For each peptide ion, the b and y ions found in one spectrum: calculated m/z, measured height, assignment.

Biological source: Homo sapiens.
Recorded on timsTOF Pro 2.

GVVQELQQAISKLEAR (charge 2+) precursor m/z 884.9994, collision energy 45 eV
256.166   91 b3
375.199   19 y3
384.224   54 b4
488.283   79 y4
513.267   89 b5
616.378   30 y5
626.351   79 b6
703.410   36 y6
754.409   86 b7
816.494   14 y7
887.531   76 y8
953.505   31 b9
1015.589   83 y9
1066.589   100 b10
1143.648   57 y10
1256.732   77 y11
1385.775   20 y12
1513.833   61 y13
1612.902   14 y14

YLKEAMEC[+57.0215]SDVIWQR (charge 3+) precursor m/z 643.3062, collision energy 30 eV
405.250   26 b3
433.210   23 b7(2+)
452.238   23 y7(2+)
489.257   90 y3
596.774   67 y9(2+)
602.341   50 y4
605.329   33 b5
614.255   28 b10(2+)
663.789   100 b11(2+)
701.409   57 y5
736.370   60 b6
816.436   66 y6
865.412   15 b7
903.468   11 y7
1192.542   66 y9
1227.502   30 b10
1326.570   47 b11

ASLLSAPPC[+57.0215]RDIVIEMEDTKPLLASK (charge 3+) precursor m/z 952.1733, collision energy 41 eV
272.160   12 b3
305.182   48 y3
385.245   39 b4
429.276   72 y8(2+)
472.277   34 b5
486.790   76 y9(2+)
527.279   51 b10(2+)
543.314   65 b6
551.311   63 y10(2+)
584.793   26 b11(2+)
616.831   63 y11(2+)
628.403   96 y6
641.335   26 b12(2+)
681.353   30 y12(2+)
690.869   43 b13(2+)
737.895   27 y13(2+)
756.498   100 y7
811.932   46 b15(2+)
857.545   28 y8
877.452   44 b16(2+)
972.572   35 y9
1101.615   46 y10
1114.058   45 b20(2+)
1156.603   74 y20(2+)
1168.578   52 b11
1192.122   50 y21(2+)
1219.127   32 b22(2+)
1232.656   88 y11
1235.638   12 y22(2+)
1292.180   26 y23(2+)
1311.188   82 b24(2+)
1354.703   13 b25(2+)
1361.698   18 y12
1380.730   12 b13
1474.782   28 y13
1493.814   27 b14
1573.851   26 y14

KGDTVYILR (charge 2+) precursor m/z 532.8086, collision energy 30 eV
288.203   44 y2
301.151   23 b3
401.287   27 y3
501.267   39 b5
564.350   29 y4
663.419   53 y5
664.330   7 b6
764.466   7 y6
777.414   35 b7
879.493   27 y7
890.498   7 b8
936.515   100 y8

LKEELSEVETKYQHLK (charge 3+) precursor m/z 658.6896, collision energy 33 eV
260.197   42 y2
371.229   100 b3
397.256   27 y3
415.219   47 b7(2+)
459.264   73 y7(2+)
500.271   21 b4
523.785   46 y8(2+)
525.314   23 y4
573.319   91 y9(2+)
579.798   60 b10(2+)
613.356   32 b5
681.357   59 y11(2+)
688.378   12 y5
737.899   62 y12(2+)
802.420   71 y13(2+)
816.473   38 y6
829.430   35 b7
857.936   90 b14(2+)
866.941   68 y14(2+)
917.520   24 y7
928.499   27 b8
930.989   12 y15(2+)
1046.563   22 y8
1057.541   11 b9
1145.631   11 y9
1158.589   26 b10
1361.706   23 y11

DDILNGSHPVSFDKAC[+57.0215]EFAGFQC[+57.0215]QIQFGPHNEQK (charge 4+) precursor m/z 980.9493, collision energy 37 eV
275.171   41 y2
344.145   39 b3
405.199   91 y7(2+)
457.229   24 b4
478.733   100 y8(2+)
518.257   11 y4
752.369   11 y6
809.390   29 y7
852.385   82 b8
909.423   36 y15(2+)
944.942   59 y16(2+)
956.458   48 y8
1052.476   22 b19(2+)
1082.997   53 y18(2+)
1154.521   53 b21(2+)
1163.012   27 y19(2+)
1198.531   25 y20(2+)
1397.633   27 b13
1419.136   27 b25(2+)

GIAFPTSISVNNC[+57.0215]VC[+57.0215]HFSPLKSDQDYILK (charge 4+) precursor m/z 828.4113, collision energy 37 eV
242.150   63 b3
373.281   100 y3
486.271   68 b5
536.344   18 y4
660.364   94 y11(2+)
777.414   98 y13(2+)
779.430   53 y6
975.493   18 y16(2+)
981.489   16 y8
1055.508   82 y17(2+)
1109.584   58 y9
1112.530   58 y18(2+)
1262.602   98 y21(2+)
1319.721   23 y11
1406.753   16 y12
1413.183   16 y24(2+)
1553.821   39 y13